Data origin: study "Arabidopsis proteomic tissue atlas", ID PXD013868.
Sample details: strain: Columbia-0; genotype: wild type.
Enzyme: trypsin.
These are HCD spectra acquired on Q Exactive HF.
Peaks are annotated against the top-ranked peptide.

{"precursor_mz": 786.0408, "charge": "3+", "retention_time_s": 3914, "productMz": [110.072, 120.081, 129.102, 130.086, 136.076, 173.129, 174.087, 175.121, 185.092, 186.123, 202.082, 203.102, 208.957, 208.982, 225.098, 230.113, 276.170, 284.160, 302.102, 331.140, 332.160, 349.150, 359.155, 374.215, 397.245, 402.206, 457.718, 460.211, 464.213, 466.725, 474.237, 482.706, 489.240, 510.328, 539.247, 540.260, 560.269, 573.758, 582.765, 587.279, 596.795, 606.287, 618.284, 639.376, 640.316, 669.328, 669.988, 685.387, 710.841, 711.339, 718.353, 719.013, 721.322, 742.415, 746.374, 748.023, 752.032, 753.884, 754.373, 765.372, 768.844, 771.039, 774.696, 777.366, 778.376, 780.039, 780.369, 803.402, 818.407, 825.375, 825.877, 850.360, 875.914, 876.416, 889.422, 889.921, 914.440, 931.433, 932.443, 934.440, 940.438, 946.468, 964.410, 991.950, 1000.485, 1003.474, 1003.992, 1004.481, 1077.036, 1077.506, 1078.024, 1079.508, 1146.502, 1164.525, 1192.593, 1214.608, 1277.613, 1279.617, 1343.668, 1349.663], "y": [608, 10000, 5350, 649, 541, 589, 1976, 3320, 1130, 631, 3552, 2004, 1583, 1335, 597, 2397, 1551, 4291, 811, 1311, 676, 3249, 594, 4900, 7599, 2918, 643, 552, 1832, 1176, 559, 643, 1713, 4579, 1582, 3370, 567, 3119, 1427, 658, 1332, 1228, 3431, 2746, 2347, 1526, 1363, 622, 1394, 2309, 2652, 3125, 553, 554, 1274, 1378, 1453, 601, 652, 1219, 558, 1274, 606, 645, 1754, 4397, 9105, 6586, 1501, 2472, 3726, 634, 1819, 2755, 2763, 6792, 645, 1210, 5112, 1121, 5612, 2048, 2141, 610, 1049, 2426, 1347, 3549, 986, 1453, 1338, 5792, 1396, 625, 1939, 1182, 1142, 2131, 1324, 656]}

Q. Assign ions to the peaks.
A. 175.121 is y1 +R | 374.215 is y3 +AQ | 489.240 is y4 +D | 618.284 is y5 +E | 746.374 is y6 +K | 803.402 is y7 +G | 402.206 is y7 2+ | 932.443 is y8 +E | 466.725 is y8 2+ | 1079.508 is y9 +F | 540.260 is y9 2+ | 1192.593 is y10 +L | 596.795 is y10 2+ | 1279.617 is y11 +S | 640.316 is y11 2+ | 753.884 is y13 2+ +NL | 818.407 is y14 2+ +E | 875.914 is y15 2+ +D | 940.438 is y16 2+ +E | 1004.481 is y17 2+ +K | 669.988 is y17 3+ | 1078.024 is y18 2+ +F | 719.013 is y18 3+ | 748.023 is y19 3+ +S | 202.082 is b2 +NS | 349.150 is b3 +F | 606.287 is b5 +KE | 721.322 is b6 +D | 850.360 is b7 +E | 964.410 is b8 +N | 482.706 is b8 2+ | 1077.506 is b9 +L | 539.247 is b9 2+ | 1164.525 is b10 +S | 582.765 is b10 2+ | 1277.613 is b11 +L | 777.366 is b13 2+ +FE | 934.440 is b16 2+ +GKE | 991.950 is b17 2+ +D | 914.440 is y8-H2O | 457.718 is y8-H2O 2+ | 931.433 is y16-H2O 2+ | 331.140 is b3-H2O | 460.211 is b4-NH3 | 1146.502 is b10-H2O | 573.758 is b10-H2O 2+ | 768.844 is b13-NH3 2+ | 174.087 is a2 | 780.039 is precursor-H2O 3+ | 780.369 is precursor-NH3 3+ | 186.123 is int(GK) | 276.170 is int(FK) | 120.081 is F immonium | 876.416 is y15 2+ isotope

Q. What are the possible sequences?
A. NSFKEDENLSLFEGKEDAQR (99%)